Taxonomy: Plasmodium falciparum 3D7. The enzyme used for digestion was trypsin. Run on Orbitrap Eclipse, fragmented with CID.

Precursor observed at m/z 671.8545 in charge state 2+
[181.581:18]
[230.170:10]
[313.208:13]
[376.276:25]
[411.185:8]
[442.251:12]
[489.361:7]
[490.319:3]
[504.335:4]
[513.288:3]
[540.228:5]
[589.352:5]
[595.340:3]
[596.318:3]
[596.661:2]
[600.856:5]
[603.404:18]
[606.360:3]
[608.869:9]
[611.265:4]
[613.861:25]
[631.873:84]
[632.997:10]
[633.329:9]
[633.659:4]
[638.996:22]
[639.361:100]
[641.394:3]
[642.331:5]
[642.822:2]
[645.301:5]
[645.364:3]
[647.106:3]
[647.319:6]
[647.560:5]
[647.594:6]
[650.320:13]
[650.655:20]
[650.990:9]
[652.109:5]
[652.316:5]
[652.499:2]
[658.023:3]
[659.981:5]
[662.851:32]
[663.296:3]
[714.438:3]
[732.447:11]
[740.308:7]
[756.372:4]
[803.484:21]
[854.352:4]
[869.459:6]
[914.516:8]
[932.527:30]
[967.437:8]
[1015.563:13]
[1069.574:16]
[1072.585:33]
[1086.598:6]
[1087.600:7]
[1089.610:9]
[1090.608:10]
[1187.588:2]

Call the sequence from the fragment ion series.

The precursor ion at m/z 671.8545 carries charge 2+, so its neutral mass is 1341.694 Da.

Starting from water plus a proton (19.018), the y series reads from the C-terminus:
y1 376.276: +357.258 = K(+229.16)
y2 489.361: +113.085 = L/I
y3 603.404: +114.043 = N
y4 732.447: +129.043 = E
y5 803.484: +71.037 = A
y6 932.527: +129.043 = E
Subtract the last y ion from the whole peptide (MH+): 410.17 = T(+79.97) with the terminal +229.16

The b-ion series, read from the N-terminus, with a start of 1.007 (one proton):
b1 411.185: +410.178 = T(+79.97) with the terminal +229.16
b2 540.228: +129.043 = E
b3 611.265: +71.037 = A
b4 740.308: +129.043 = E
b5 854.352: +114.044 = N
b6 967.437: +113.085 = L/I
How far from the last b ion to MH+ minus water? 357.25 = K(+229.16)

Calculated mass 1341.695 Da; matched peptide (+229.16)-T(+79.97)EAENIK(+229.16). The mass differences alone cannot distinguish L from I.

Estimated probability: 99%
Peaks accounted for:
m/z 230.170: tag ion
m/z 376.276: y(1)
m/z 411.185: b(1)
m/z 442.251: b(2)-H3PO4
m/z 489.361: y(2)
m/z 513.288: b(3)-H3PO4
m/z 540.228: b(2)
m/z 603.404: y(3)
m/z 611.265: b(3)
m/z 642.331: b(4)-H3PO4
m/z 662.851: prec-H2O²⁺
m/z 714.438: y(4)-H2O
m/z 732.447: y(4)
m/z 740.308: b(4)
m/z 756.372: b(5)-H3PO4
m/z 803.484: y(5)
m/z 854.352: b(5)
m/z 869.459: b(6)-H3PO4
m/z 914.516: y(6)-H2O
m/z 932.527: y(6)
m/z 967.437: b(6)